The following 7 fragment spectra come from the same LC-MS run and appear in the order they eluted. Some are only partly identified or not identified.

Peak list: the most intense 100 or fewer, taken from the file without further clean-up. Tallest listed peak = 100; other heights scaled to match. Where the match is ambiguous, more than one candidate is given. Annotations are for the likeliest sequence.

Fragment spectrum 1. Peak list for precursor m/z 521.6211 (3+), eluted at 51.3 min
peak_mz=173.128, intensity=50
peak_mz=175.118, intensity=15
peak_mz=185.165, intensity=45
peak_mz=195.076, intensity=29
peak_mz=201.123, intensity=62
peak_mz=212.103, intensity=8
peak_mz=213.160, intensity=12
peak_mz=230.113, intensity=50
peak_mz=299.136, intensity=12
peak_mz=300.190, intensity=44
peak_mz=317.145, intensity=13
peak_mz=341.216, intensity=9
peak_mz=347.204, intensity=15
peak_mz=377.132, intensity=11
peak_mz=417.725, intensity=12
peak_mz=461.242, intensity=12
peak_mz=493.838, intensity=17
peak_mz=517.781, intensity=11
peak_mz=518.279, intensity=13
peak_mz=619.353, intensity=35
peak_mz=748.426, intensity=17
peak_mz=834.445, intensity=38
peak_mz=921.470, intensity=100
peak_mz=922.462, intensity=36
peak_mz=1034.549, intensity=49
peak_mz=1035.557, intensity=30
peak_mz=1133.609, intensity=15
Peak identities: y8 at 921.470, int(SL) at 201.123, int(SL-CO) at 173.128, b2 at 230.113, y9 at 1034.549, int(LV-CO) at 185.165, int(SLV) at 300.190, y7 at 834.445, y5 at 619.353, y9 M+1 at 1035.557, y10 at 1133.609, y3 at 347.204, y1 at 175.118, b3 at 317.145, y9²⁺ M+1 at 518.279, b3-H2O at 299.136, int(LV) at 213.160, y7²⁺ at 417.725, y8²⁺ at 461.242, y9²⁺ at 517.781, b2-H2O at 212.103
Rank 1: TQSLVISSQSK(+57.02)TAR
Assignment confidence: moderate

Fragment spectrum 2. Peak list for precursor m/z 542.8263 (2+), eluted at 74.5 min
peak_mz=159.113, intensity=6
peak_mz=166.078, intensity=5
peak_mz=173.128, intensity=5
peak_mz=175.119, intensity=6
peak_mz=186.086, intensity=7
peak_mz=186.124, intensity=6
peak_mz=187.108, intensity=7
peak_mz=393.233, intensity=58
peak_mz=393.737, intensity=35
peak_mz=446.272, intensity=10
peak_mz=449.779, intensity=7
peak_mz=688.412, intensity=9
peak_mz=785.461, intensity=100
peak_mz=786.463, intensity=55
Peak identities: y7 at 785.461, y7²⁺ at 393.233, y7 M+1 at 786.463, y7²⁺ M+1 at 393.737, y4 at 446.272, y6 at 688.412, y8²⁺ at 449.779, b2 at 187.108, y1 at 175.119, a2 at 159.113
Rank 1: VSIPGK(+57.02)LTGR
Assignment confidence: moderate

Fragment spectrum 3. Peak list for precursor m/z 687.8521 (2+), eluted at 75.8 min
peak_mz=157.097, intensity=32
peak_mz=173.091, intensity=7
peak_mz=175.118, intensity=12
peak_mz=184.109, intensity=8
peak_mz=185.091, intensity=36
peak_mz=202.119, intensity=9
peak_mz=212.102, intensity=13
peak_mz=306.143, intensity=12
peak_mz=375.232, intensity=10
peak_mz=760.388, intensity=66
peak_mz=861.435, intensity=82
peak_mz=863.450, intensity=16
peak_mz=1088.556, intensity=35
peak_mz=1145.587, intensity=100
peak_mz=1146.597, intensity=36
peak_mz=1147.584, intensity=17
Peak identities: y12 at 1145.587, y8 at 861.435, y7 at 760.388, y12 M+1 at 1146.597, y11 at 1088.556, b2-H2O at 212.102, y1 at 175.118, y3 at 375.232, a2 at 202.119
Rank 1: (+57.02)-ATGGGLTGQAESIR
Assignment confidence: weak

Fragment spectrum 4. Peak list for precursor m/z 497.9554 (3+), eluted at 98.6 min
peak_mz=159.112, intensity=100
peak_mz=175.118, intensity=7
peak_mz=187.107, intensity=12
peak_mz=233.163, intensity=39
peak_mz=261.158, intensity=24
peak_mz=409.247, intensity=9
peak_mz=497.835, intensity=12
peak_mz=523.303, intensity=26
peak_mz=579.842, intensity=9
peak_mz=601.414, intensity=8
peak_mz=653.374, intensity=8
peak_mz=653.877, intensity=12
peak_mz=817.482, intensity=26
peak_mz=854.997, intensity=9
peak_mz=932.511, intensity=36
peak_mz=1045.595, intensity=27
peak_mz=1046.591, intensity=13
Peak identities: a2 at 159.112, int(FI-CO) at 233.163, y7 at 932.511, y8 at 1045.595, y8²⁺ at 523.303, y6 at 817.482, int(FI) at 261.158, y8 M+1 at 1046.591, y10²⁺ M+1 at 653.877, b2 at 187.107, y9²⁺ at 579.842, y6²⁺ at 409.247, y4 at 601.414, y10²⁺ at 653.374, y1 at 175.118
Rank 1: SVFIIDSEK(+57.02)KLR
Assignment confidence: very weak
Not ruled out: SVFIIDSEKK(+57.02)LR - very weak
Same sequence; the site is what is uncertain.

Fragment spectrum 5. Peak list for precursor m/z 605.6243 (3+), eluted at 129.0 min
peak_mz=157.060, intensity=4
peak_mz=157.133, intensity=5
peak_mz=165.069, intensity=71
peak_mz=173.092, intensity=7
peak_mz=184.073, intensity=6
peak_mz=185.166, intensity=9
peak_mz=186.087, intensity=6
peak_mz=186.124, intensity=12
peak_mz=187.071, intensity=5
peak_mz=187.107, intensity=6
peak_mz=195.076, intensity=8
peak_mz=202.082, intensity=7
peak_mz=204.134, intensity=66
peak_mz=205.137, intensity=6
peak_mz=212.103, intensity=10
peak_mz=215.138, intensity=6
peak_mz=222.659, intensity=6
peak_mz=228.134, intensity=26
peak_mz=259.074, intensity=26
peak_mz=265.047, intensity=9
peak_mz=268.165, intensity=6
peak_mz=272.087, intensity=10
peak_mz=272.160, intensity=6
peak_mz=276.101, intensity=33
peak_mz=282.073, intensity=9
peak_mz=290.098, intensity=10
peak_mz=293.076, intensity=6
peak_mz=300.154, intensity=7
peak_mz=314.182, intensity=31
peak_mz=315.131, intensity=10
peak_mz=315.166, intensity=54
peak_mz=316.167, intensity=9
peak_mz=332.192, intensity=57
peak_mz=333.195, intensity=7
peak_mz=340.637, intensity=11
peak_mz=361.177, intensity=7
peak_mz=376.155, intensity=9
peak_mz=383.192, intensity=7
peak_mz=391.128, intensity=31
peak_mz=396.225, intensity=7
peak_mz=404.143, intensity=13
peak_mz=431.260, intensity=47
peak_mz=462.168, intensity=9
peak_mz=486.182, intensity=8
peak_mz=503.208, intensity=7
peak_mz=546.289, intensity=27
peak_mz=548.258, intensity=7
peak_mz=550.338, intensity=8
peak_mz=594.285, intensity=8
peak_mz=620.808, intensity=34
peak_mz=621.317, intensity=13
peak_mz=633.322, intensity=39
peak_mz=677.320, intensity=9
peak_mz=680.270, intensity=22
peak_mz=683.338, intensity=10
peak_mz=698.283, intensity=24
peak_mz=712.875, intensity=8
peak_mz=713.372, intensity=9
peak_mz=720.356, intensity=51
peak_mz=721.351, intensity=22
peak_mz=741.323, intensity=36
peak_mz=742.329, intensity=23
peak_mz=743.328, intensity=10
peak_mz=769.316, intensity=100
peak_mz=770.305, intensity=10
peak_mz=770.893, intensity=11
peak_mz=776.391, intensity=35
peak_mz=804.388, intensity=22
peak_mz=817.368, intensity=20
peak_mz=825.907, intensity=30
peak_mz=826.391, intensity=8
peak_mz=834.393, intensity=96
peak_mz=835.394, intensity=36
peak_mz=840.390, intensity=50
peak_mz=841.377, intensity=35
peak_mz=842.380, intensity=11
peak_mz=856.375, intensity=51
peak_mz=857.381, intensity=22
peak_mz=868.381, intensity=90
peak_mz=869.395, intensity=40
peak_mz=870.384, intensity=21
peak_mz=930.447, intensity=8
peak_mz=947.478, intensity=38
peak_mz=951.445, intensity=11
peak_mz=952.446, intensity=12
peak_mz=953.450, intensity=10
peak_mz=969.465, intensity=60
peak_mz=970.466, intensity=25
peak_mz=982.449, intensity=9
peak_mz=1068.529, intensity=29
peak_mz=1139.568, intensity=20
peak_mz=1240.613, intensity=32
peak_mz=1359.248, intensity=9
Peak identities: no assignments
Rank 1: unassigned

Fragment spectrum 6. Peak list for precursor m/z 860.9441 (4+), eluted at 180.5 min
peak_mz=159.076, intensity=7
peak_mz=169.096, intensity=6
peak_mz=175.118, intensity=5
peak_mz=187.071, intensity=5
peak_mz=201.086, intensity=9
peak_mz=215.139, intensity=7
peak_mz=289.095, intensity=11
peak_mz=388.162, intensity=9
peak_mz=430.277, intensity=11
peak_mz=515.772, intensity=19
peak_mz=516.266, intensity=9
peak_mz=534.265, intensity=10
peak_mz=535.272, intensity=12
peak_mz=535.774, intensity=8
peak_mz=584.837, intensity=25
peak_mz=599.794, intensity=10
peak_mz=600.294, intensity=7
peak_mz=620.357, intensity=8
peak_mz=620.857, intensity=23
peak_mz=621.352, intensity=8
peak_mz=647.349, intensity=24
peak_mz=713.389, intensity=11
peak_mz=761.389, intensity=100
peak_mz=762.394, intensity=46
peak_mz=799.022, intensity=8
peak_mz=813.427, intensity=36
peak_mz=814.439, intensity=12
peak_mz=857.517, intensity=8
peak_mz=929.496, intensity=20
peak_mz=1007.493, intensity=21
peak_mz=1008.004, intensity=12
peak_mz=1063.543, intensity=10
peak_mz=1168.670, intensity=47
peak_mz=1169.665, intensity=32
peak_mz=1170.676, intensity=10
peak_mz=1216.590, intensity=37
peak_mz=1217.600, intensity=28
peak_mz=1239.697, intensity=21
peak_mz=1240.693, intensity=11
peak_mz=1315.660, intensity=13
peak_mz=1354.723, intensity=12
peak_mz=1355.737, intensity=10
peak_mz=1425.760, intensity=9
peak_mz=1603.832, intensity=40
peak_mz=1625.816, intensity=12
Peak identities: no assignments
Rank 1: none found

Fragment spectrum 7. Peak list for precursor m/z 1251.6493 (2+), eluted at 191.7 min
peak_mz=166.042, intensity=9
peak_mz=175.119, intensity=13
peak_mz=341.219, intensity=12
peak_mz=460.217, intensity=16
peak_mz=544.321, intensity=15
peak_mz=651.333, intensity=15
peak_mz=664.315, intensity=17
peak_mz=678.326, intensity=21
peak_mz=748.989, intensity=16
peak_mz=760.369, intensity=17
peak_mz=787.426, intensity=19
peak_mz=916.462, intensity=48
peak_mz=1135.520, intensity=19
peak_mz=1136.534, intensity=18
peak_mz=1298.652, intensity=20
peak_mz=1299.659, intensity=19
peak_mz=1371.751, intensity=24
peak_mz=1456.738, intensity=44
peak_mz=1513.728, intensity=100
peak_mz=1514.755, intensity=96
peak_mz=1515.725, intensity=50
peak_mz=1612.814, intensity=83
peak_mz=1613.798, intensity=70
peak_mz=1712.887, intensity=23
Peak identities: no assignments
Rank 1: unknown

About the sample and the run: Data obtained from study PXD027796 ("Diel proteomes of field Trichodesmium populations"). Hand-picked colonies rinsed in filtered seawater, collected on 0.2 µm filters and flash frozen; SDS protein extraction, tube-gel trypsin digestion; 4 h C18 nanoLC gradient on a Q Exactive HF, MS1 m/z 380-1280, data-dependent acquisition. Experimental condition: organism: Trichodesmium; material: colonies of mixed morphology; setting: open ocean surface, subtropical Atlantic; extract: SDS protein extract, tryptic digest. The proteins underwent trypsin digestion. Run on Q Exactive HF.